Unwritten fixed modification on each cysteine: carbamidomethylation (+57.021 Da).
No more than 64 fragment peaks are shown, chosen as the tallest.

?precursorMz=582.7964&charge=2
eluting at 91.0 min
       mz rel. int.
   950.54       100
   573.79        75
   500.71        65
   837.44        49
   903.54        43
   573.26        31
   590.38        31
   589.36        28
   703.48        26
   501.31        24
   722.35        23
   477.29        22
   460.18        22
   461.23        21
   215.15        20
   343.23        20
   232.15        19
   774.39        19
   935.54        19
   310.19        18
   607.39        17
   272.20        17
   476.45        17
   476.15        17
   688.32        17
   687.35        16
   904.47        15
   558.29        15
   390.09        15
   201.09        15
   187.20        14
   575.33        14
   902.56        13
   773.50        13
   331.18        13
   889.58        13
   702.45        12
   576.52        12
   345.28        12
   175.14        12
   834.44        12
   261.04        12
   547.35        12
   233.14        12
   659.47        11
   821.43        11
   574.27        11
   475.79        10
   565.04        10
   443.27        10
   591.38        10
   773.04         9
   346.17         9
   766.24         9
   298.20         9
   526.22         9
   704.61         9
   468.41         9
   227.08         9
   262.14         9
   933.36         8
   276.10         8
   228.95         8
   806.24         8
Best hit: LTLDDFEVGR [secure]
Theoretical neutral mass: 1163.5823 Da
Error: -3.4 ppm
Intensity explained: 38%
Bond coverage: 8 of 9
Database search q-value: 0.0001
From protein: Protein kinase domain-containing protein (AB1Y20_020450, A0AB34JXE1)
Residues: 130-139
Taxon: Prymnesium parvum
Peaks accounted for: 175.14 y(1); 187.20 a(2); 215.15 b(2); 232.15 y(2); 310.19 b(3)-H2O; 331.18 y(3); 443.27 b(4); 460.18 y(4); 475.79 y(8)(2+); 558.29 b(5); 573.79 p-H2O(2+); 607.39 y(5); 687.35 b(6)-H2O; 722.35 y(6); 834.44 b(7); 837.44 y(7); 933.36 b(8) or y(8)-NH3; 950.54 y(8)

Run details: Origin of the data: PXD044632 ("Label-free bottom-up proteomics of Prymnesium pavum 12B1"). The sample originates from Prymnesium parvum. Sample conditions: strain: 12B1; material: lyophilized cell pellet; extract: tryptic peptides (urea/SDS lysate). enzyme=trypsin. Fragment spectra were generated by CID and measured on Orbitrap Fusion. Fragment m/z values are accurate only to about 0.5.